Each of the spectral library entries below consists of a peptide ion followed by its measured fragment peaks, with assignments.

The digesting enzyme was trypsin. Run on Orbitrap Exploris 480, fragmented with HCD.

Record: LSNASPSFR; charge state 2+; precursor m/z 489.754
120.080 2 imm. F
122.080 3
128.106 2
129.100 5
130.085 2
136.074 11
139.020 2
147.112 3
149.043 8
155.079 11
155.117 3
158.090 6 y1-NH3
167.053 9
173.126 14 a2
175.116 9 y1
183.111 2 b2-H2O
185.091 2
186.086 4
201.121 19 b2
202.079 5
219.146 7
244.126 100
247.141 2
249.159 3
253.637 2 y4^2
273.116 4 internal SNA
297.154 3 y5^2
315.123 2
315.164 3 b3
321.177 2
325.112 2
343.122 2
367.075 3
368.078 7
369.075 3
374.707 3
375.205 11
386.199 2 b4
397.105 3
400.980 35
409.215 2 y3
418.990 60
471.142 3
471.290 5
472.138 2
472.279 4
473.310 4
506.266 32 y4
576.277 3 y5-NH3
593.297 29 y5
651.352 2
652.350 6
664.334 20 y6
674.319 2
748.409 3
749.397 8
761.360 4
778.374 27 y7
830.379 2
847.412 3
848.384 7 y8-NH3
865.404 24 y8
875.394 2
876.367 5
How sure: almost certain, 99%

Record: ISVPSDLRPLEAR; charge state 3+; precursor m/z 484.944
120.079 51
129.101 31
136.074 23
160.591 14
173.127 18 a2
175.116 21 y1
199.178 49
201.119 34 b2
223.943 18
227.173 18
244.163 31
246.153 37 y2
326.198 18
347.094 16
397.635 18
421.495 20
427.760 77 y7^2
515.274 43
522.126 18
569.301 19 internal PSDLR
577.316 100 y10^2
626.846 21 y11^2
639.793 17
670.360 56 y12^2
743.396 37
How sure: almost certain, 99%